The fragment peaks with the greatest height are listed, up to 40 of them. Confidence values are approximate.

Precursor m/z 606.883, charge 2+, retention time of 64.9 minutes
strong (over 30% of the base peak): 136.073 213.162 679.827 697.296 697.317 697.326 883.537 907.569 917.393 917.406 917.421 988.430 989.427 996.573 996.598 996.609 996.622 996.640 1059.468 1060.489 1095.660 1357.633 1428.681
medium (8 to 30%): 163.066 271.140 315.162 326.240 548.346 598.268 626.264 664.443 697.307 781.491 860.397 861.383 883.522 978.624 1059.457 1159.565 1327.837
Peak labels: b2 at 213.16 | b3 at 326.24 | b7-H2O at 664.44 | b8 at 781.49 | b10-H2O at 907.57 | b11-H2O at 978.62 | b11 at 996.61 | b12 at 1095.66
Top hit: LVLLGSVVSGAVV
How sure: 0.90
PTMs: none | Monoisotopic mass: 1211.7489 Da | Bonds covered: 5 of 12 | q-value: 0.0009 | Species: Homo sapiens | Neutral mass: 1211.751 Da
Looks chimeric with: NPDEAVAYGAAVQAAILSG [z=3] - y2 at 163.07 | b6 at 626.26 | b7 at 697.31 | b9 at 917.39 | b10 at 988.43 | b11 at 1059.46 | b14 at 1357.63

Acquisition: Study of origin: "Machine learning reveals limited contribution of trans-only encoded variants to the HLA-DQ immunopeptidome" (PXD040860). Derived from Homo sapiens. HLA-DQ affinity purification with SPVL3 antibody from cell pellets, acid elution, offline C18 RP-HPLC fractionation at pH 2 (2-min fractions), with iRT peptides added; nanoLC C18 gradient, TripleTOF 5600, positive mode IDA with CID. Experimental condition: run type: fraction series; strain: IHW09013; material: HLA-homozygous B lymphoblastoid cells; medium: RPMI with 15% fetal bovine serum and sodium pyruvate; extract: HLA-DQ-bound peptides (SPVL3 antibody affinity eluate); fraction: RP-HPLC fraction 26. The samples were not digested with a protease. Run on TripleTOF 5600.